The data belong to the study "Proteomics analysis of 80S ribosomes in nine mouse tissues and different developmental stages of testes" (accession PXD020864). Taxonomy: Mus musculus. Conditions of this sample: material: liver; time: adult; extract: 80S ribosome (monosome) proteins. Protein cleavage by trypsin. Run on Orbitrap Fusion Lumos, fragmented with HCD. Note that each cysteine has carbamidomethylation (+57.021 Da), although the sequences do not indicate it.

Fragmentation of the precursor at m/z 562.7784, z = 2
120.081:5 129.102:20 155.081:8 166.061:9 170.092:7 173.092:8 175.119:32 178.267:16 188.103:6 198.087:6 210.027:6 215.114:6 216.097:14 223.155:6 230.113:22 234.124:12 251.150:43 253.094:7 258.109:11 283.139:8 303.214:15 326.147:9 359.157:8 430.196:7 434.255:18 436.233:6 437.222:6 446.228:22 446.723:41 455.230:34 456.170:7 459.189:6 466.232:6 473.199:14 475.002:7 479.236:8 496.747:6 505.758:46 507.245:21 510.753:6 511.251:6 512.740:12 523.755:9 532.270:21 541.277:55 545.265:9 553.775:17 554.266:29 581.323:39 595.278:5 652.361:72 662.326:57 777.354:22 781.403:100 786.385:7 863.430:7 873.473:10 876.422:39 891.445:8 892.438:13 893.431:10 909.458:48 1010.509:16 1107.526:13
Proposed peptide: [Carbamyl]-ATQEAFMKR - 0.85
Modifications: carbamylation on the N-terminus
Formula: C47H77N15O15S
Calculated mass: 1123.5444 Da
Explained intensity: 56%
Bonds covered: 8 of 8
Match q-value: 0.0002
Protein: Fructose-bisphosphate aldolase B (Aldob, Q91Y97)
Observed mass: 1123.542 Da
Order not fixed by the main ion series: none
Assignments: 120.081 -> Imm-F, 175.119 -> y(1), 188.103 -> a(2), 198.087 -> b(2)-H2O, 216.097 -> b(2), 230.113 -> int. TQ, 258.109 -> int. QE, 303.214 -> y(2), 326.147 -> b(3)-H2O, 359.157 -> int. TQE, 430.196 -> int. TQEA, 434.255 -> y(3), 446.228 -> y(7)-H2O²⁺, 446.723 -> y(7)-NH3²⁺, 455.230 -> y(7)²⁺, 456.170 -> b(4)-NH3, 473.199 -> b(4), 505.758 -> y(8)²⁺, 553.775 -> precursor-H2O²⁺, 554.266 -> precursor-NH3²⁺, 581.323 -> y(4), 652.361 -> y(5), 781.403 -> y(6), 891.445 -> y(7)-H2O, 892.438 -> y(7)-NH3, 909.458 -> y(7), 1010.509 -> y(8)